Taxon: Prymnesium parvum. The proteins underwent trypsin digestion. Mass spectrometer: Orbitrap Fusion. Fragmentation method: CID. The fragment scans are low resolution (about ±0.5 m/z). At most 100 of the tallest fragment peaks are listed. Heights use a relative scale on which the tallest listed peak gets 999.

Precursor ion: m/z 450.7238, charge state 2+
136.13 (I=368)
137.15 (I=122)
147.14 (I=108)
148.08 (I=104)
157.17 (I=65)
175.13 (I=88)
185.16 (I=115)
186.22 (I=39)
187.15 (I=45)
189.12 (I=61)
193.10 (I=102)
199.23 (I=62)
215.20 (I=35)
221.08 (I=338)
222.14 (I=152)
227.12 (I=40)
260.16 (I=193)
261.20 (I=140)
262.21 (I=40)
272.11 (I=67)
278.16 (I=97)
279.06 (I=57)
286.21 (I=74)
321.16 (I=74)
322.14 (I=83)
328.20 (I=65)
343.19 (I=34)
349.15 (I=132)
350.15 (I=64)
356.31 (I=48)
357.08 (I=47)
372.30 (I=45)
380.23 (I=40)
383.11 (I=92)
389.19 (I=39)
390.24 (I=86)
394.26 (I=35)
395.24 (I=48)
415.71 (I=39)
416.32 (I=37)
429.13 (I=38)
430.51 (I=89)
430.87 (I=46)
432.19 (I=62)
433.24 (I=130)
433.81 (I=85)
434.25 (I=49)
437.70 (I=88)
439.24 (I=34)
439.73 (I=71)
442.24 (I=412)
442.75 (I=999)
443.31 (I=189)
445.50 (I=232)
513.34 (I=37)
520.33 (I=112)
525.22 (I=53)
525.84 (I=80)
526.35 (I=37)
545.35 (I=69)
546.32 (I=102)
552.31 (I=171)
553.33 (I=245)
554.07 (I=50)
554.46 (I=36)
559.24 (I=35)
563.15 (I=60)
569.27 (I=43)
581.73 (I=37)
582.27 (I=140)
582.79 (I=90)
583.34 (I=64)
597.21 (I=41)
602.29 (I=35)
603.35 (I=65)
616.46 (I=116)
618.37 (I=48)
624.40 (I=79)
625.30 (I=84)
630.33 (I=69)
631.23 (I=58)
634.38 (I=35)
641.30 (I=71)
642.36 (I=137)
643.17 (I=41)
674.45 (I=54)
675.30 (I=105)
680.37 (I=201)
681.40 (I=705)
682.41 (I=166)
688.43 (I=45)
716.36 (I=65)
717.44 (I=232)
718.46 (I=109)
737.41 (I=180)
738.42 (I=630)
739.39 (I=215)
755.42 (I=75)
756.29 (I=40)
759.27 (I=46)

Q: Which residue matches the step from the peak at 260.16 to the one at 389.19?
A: Measured gap 129.03 versus residue mass 129.04: a match to glutamate (E).

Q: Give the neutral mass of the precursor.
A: In daltons, 899.433, from (m/z − 1.00728) × 2.

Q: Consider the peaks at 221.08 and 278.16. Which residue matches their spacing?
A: The gap equals 57.08 and corresponds to glycine (G), which has a residue mass of 57.02.

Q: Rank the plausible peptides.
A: {"YGGAYELK": "very strong, 99%"}

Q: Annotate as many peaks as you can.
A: y1 at 147.14, y2 at 260.16, y3 at 389.19, y4 at 552.31, y6 at 680.37, y7 at 737.41, b2 at 221.08, b3 at 278.16, b4 at 349.15, b6 at 641.30, a2 at 193.10

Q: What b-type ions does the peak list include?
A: b2, b3, b4 and b6.